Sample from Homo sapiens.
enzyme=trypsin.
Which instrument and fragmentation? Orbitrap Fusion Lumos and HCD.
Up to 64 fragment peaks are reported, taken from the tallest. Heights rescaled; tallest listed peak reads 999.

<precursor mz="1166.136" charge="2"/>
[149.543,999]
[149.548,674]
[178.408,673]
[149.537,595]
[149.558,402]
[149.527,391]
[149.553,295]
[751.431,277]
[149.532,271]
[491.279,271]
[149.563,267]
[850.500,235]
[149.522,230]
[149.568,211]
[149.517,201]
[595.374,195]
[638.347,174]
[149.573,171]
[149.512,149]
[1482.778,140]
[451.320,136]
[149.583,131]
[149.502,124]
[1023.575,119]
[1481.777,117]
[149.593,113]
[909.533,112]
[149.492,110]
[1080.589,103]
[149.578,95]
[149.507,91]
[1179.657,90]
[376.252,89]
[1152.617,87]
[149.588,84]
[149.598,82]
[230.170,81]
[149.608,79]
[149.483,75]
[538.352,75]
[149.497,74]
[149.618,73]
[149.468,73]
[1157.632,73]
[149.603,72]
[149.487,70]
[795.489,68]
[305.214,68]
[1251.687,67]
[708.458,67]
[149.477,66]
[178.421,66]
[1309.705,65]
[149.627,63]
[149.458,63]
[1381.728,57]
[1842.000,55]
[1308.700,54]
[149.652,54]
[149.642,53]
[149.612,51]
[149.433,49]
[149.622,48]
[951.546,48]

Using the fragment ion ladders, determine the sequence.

Given a precursor m/z of 1166.136 and a charge of 2+, the neutral mass equals 2330.257 Da.

y series, read from the C-terminus, starting from water plus a proton (19.018):
y1 451.320: +432.302 = K(+304.21)
y2 538.352: +87.032 = S
y3 595.374: +57.022 = G
y4 708.458: +113.084 = L/I
y5 795.489: +87.031 = S
y ion 909.533: +114.044 = a mass that would fit N, or G + G
y ion 1023.575: +114.042 = N
y ion 1152.617: +129.042 = E
y ion 1251.687: +99.070 = V
y ion 1481.777: +230.090 = a gap (could be E + T, or M + V, in either order)
Beyond the last y ion, up to the whole peptide (MH+): 849.49 = a gap, not read here

b ions in order from the N-terminus, measured from a proton (1.007):
b1 376.252: +375.245 = A with the terminal +304.21
b2 491.279: +115.027 = D
b3 638.347: +147.068 = F
b4 751.431: +113.084 = L/I
b5 850.500: +99.069 = V
b6 951.546: +101.046 = T
b7 1080.589: +129.043 = E
b8 1179.657: +99.068 = V
b9 1308.700: +129.043 = E

So far the sequence reads (+304.21)-ADFLVTEVEN<gap 114.044>SLGSK(+304.21), with masses in place of the unread parts. Any L could be I.

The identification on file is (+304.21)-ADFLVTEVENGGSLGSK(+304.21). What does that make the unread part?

- GG: calculated 114.043, observed 114.044
The whole peptide comes to 2330.261 Da, against 2330.257 measured.

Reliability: very strong, 99%
Peak assignments: 751.431: b4 | 491.279: b2 | 850.500: b5 | 595.374: y3 | 638.347: b3 | 1482.778: y12 iso1 | 451.320: y1 | 1023.575: y8 | 1481.777: y12 | 909.533: y7 | 1080.589: b7 | 1179.657: b8 | 376.252: b1 | 1152.617: y9 | 538.352: y2 | 1157.632: precursor-17^2+ | 795.489: y5 | 305.214: whole tag | 1251.687: y10 | 708.458: y4 | 1309.705: b9 iso1 | 1308.700: b9 | 951.546: b6